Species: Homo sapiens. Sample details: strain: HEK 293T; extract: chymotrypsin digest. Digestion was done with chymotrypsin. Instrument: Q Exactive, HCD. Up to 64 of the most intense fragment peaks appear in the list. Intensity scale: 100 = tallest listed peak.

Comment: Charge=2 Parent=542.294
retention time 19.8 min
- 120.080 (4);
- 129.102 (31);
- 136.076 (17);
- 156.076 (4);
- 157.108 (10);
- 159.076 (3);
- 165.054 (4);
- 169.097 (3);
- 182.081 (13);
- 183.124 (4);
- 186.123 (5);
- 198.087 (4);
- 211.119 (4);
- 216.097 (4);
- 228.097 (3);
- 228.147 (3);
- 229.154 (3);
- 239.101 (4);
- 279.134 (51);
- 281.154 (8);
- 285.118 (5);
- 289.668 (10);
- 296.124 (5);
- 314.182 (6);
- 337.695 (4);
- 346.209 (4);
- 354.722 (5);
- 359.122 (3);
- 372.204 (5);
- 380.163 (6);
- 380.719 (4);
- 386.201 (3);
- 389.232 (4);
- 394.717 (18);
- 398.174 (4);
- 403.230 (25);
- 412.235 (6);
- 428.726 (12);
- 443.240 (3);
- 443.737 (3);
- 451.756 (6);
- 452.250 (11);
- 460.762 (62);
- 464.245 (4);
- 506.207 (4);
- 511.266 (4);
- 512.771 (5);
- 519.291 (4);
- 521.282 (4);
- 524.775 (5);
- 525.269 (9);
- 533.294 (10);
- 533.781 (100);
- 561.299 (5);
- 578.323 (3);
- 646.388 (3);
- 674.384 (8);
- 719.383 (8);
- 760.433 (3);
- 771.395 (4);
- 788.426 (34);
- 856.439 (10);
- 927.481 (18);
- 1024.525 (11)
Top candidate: RAHGRINPY
Assignment confidence: firm
Modifications: none
Calculated mass: 1082.5734 Da
Backbone bonds with an ion: 7 of 8
Taxon: Homo sapiens
Observed mass: 1082.573 Da
Stretches of unproven order: G4-R5
Explained peaks:
- 120.080 (4) [?];
- 129.102 (31) [?];
- 136.076 (17) [imm. Y];
- 156.076 (4) [?];
- 157.108 (10) [?];
- 159.076 (3) [?];
- 165.054 (4) [?];
- 169.097 (3) [?];
- 182.081 (13) [y1];
- 183.124 (4) [?];
- 186.123 (5) [?];
- 198.087 (4) [?];
- 211.119 (4) [b2-NH3];
- 216.097 (4) [?];
- 228.097 (3) [?];
- 228.147 (3) [b2];
- 229.154 (3) [?];
- 239.101 (4) [?];
- 279.134 (51) [y2];
- 281.154 (8) [b5-NH3^2];
- 285.118 (5) [?];
- 289.668 (10) [b5^2];
- 296.124 (5) [?];
- 314.182 (6) [?];
- 337.695 (4) [b6-NH3^2];
- 346.209 (4) [b6^2];
- 354.722 (5) [?];
- 359.122 (3) [?];
- 372.204 (5) [?];
- 380.163 (6) [?];
- 380.719 (4) [?];
- 386.201 (3) [?];
- 389.232 (4) [?];
- 394.717 (18) [b7-NH3^2];
- 398.174 (4) [?];
- 403.230 (25) [b7^2];
- 412.235 (6) [?];
- 428.726 (12) [y7^2];
- 443.240 (3) [b8-NH3^2];
- 443.737 (3) [?];
- 451.756 (6) [b8^2];
- 452.250 (11) [?];
- 460.762 (62) [?];
- 464.245 (4) [y8^2];
- 506.207 (4) [?];
- 511.266 (4) [?];
- 512.771 (5) [?];
- 519.291 (4) [?];
- 521.282 (4) [?];
- 524.775 (5) [?];
- 525.269 (9) [?];
- 533.294 (10) [prec-H2O^2];
- 533.781 (100) [prec-NH3^2];
- 561.299 (5) [b5-NH3];
- 578.323 (3) [b5];
- 646.388 (3) [?];
- 674.384 (8) [b6-NH3];
- 719.383 (8) [y6];
- 760.433 (3) [?];
- 771.395 (4) [?];
- 788.426 (34) [b7-NH3];
- 856.439 (10) [y7];
- 927.481 (18) [y8];
- 1024.525 (11) [?]